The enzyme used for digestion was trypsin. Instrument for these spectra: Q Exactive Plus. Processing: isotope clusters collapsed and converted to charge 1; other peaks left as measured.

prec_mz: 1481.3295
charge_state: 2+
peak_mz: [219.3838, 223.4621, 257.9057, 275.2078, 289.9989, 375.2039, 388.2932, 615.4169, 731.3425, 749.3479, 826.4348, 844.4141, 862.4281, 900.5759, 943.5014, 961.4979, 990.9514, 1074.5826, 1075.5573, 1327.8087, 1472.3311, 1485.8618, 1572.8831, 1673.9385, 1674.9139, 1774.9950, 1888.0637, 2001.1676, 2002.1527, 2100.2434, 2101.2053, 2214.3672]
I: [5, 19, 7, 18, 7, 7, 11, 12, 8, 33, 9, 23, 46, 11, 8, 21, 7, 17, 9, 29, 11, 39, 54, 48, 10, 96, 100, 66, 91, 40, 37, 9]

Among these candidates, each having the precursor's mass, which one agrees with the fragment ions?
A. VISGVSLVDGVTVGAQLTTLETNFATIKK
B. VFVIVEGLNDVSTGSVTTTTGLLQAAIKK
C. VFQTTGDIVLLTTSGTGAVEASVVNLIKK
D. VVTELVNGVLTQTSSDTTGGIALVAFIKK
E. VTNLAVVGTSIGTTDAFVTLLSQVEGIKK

C
Ion types: b and y; matched: 2 for A, 2 for B, 17 for C, 2 for D and 2 for E.

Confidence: almost certain, 99%
Labelled peaks: 275.21: y2; 375.20: b3; 388.29: y3; 615.42: y5; 731.34: b7-H2O; 749.35: b7; 844.41: b8-H2O; 862.43: b8; 900.58: y8; 943.50: b9-H2O; 961.50: b9; 1074.58: b10; 1327.81: y13; 1472.33: prec-H2O++; 1485.86: y15; 1572.88: y16; 1673.94: y17; 1775.00: y18; 1888.06: y19; 2001.17: y20; 2100.24: y21